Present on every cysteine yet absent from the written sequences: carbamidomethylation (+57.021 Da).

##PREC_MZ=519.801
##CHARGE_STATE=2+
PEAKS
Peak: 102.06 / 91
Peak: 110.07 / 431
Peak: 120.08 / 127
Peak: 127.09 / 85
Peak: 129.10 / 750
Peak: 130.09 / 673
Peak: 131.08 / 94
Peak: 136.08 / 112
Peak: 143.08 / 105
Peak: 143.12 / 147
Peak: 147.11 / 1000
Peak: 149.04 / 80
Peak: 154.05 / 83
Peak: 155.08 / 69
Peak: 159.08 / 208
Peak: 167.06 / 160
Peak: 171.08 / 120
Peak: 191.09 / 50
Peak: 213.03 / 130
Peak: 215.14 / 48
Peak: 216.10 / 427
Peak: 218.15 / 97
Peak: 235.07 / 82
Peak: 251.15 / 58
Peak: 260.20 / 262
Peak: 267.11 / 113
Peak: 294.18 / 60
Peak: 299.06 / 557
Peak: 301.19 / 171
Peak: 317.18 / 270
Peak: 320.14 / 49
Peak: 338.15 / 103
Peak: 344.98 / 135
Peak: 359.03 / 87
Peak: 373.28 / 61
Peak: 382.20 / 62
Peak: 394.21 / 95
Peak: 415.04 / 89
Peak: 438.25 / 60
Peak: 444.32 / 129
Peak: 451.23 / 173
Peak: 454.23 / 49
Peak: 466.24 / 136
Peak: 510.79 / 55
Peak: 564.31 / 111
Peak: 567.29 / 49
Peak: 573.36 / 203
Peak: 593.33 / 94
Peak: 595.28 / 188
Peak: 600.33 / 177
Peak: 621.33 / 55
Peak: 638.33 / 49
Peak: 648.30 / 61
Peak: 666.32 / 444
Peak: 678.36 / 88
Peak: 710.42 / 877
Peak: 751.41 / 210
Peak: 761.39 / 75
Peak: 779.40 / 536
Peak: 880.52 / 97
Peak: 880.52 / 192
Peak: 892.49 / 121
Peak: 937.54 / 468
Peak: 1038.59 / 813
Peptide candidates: {"TGGIHEALLK": 0.99}
Mods: none; Molecular formula: C46H79N13O14; Calculated mass: 1037.5869 Da; Share of listed intensity explained: 71%; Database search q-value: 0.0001; Measured neutral mass: 1037.587 Da; Order taken from the database: none
Peak identities: 147.11: y1 +K; 260.20: y2 +L; 373.28: y3 +L; 444.32: y4 +A; 573.36: y5 +E; 710.42: y6 +H; 880.52: y8 +GI; 937.54: y9 +G; 159.08: b2 +TG; 216.10: b3 +G; 466.24: b5 +IH; 595.28: b6 +E; 666.32: b7 +A; 779.40: b8 +L; 892.49: b9 +L; 129.10: y1-H2O; 130.09: y1-NH3; 761.39: b8-H2O; 131.08: a2; 438.25: a5; 567.29: a6; 638.33: a7; 751.41: a8; 510.79: precursor-H2O²⁺; 1038.59: precursor; 251.15: internal IH; 267.11: internal HE; 320.14: internal HEA-H2O; 338.15: internal HEA; 451.23: internal IHEA; 102.06: immonium E; 110.07: immonium H

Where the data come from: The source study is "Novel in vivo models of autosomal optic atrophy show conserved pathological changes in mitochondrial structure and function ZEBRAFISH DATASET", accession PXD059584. The sample was prepared from Danio rerio. Enzyme used for proteolysis: trypsin. Spectra from Q Exactive. Peaks come from MaxQuant's processed lists, in which most multiply charged fragments are given as 1+.